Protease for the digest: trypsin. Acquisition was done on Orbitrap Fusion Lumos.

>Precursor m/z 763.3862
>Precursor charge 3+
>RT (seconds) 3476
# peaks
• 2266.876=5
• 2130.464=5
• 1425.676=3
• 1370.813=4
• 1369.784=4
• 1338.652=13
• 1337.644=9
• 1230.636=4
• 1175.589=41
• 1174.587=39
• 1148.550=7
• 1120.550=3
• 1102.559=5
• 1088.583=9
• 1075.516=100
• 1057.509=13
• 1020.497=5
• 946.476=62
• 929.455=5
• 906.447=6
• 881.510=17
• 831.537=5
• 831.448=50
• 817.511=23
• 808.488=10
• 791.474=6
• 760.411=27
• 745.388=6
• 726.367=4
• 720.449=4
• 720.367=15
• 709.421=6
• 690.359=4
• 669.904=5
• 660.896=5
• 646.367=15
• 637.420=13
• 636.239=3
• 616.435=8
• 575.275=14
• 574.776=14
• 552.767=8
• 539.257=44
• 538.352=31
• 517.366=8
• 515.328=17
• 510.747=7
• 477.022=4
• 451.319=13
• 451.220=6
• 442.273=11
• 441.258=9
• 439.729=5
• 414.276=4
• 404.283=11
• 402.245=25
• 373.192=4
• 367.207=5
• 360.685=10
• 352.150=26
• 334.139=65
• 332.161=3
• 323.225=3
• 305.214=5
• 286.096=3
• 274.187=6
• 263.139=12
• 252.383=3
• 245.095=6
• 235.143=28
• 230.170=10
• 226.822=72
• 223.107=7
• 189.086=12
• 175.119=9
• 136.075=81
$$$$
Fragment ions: y1 +K(tmtpro) (451.319), y2 +S (538.352), y3 +V (637.420), y5 +PM(ox) (881.510), y5^2 (441.258), b1 +(tmtpro)-H (442.273), b3 +YD (720.367), b3^2 (360.685), b4 +W (906.447), b5^2 +N (510.747), b6^2 +G (539.257), b7 +A (1148.550), b7^2 (574.776), y5-64 (817.511), a1 (414.276), a7 (1120.550), imm(Y) (136.075), whole tag (305.214), b7^2 iso1 (575.275)
ID: (tmtpro)-HYDWNGAMQPM(ox)VSK(tmtpro) 99%
Explained intensity: 28%; Bonds covered: 10 of 13; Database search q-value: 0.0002; Order not shown by the fragments: Y2-D3, M8-Q9, P10-M11